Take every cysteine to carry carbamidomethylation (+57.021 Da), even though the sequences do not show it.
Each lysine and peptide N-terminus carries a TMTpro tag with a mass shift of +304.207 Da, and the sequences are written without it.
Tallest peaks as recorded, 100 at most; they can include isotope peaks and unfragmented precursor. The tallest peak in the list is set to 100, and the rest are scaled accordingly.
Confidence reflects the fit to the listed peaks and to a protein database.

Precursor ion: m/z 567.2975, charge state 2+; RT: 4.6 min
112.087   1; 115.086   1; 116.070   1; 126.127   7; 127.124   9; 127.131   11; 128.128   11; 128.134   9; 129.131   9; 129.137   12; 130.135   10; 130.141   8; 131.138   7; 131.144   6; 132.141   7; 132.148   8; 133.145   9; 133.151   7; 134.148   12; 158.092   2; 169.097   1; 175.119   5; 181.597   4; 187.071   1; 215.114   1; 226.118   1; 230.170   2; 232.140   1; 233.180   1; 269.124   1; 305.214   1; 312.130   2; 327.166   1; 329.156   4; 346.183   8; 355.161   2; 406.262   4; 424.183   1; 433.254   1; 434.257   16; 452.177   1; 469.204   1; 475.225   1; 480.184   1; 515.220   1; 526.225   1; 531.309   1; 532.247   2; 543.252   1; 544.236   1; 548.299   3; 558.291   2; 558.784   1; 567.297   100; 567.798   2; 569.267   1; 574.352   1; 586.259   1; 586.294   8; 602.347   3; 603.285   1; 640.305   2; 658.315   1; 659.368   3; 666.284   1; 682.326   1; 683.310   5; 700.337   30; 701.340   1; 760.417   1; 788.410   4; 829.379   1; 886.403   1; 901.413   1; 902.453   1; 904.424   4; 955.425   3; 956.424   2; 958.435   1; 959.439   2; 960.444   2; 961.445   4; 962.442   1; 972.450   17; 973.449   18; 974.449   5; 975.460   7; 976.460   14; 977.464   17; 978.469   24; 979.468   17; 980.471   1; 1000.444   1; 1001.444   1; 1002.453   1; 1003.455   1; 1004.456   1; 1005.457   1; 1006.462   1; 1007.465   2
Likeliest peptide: EPAGENGR
Match probability: 99%
Competing matches: none close
Modifications: only the fixed ones; Theoretical neutral mass: 1132.5797 Da; Explained intensity: 66%; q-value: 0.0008; From protein: NADPH--cytochrome P450 reductase (Por, P37040); Residues: 498-505; Protein's organism: Mus musculus; Observed mass: 1132.580 Da; Stretches of unproven order: none
Ion assignments: 112.087 R-NH3 immonium | 126.127 reporter | 127.124 reporter | 127.131 reporter | 128.128 reporter | 128.134 reporter | 129.131 reporter | 129.137 reporter | 130.135 reporter | 130.141 reporter | 131.138 reporter | 131.144 reporter | 132.141 reporter | 132.148 reporter | 133.145 reporter | 133.151 reporter | 134.148 reporter | 158.092 y1-NH3 | 175.119 y1 | 215.114 y2-NH3 | 226.118 int. PAG | 232.140 y2 | 305.214 whole tag | 329.156 y3-NH3 | 346.183 y3 | 355.161 int. PAGE | 406.262 a1 | 434.257 b1 | 469.204 int. PAGEN | 475.225 y4 | 515.220 y5-NH3 | 526.225 int. PAGENG | 531.309 b2 | 532.247 y5 | 558.291 precursor-H2O(2+) | 558.784 precursor-NH3(2+) | 567.297 precursor(2+) | 567.798 precursor(2+)+i | 574.352 a3 | 586.259 y6-NH3 | 602.347 b3 | 603.285 y6 | 659.368 b4 | 682.326 y7-H2O | 683.310 y7-NH3 | 700.337 y7 | 701.340 y7+i | 760.417 a5 | 788.410 b5 | 902.453 b6

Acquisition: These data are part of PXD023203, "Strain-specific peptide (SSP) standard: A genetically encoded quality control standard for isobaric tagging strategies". Sample from Mus musculus. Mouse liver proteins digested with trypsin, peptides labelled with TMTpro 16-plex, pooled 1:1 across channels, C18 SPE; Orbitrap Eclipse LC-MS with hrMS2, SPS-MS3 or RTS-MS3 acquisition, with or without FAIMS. Conditions of this sample: material: liver; mixed channels: liver from 8 mouse strains (129S1/SvImJ, A/J, C57BL/6J, CAST/EiJ, NOD/ShiLtJ, NZO/HlLtJ, PWK/PhJ, WSB/EiJ). Digested with trypsin. The instrument was Orbitrap Eclipse, and the fragmentation method was HCD.